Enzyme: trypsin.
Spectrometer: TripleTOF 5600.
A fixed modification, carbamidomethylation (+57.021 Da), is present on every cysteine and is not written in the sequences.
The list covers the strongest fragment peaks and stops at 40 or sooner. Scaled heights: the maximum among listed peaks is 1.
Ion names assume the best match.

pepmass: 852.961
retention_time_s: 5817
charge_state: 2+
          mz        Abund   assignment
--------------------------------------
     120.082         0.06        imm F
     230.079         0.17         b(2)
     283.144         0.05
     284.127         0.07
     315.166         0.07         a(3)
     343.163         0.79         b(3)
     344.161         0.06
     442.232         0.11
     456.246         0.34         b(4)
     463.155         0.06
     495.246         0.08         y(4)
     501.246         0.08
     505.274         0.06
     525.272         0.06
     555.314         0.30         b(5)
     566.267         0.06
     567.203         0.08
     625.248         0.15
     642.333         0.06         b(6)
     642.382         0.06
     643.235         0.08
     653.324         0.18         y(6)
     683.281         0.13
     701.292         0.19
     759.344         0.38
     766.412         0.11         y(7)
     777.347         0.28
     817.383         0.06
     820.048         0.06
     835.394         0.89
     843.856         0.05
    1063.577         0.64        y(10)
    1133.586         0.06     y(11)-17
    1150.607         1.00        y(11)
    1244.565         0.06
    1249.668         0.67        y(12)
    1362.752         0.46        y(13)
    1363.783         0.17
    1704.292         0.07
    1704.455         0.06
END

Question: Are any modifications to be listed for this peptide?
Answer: Negative.

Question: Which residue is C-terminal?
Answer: Lysine, symbol K.

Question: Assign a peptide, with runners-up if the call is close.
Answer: {"NDIIVSPSILSANFSK": "confident, 99%"}

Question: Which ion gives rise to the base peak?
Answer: That's y(11) at m/z 1150.607, in other words the last 11 residues (SPSILSANFSK), charge 1+.

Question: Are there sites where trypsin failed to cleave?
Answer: No.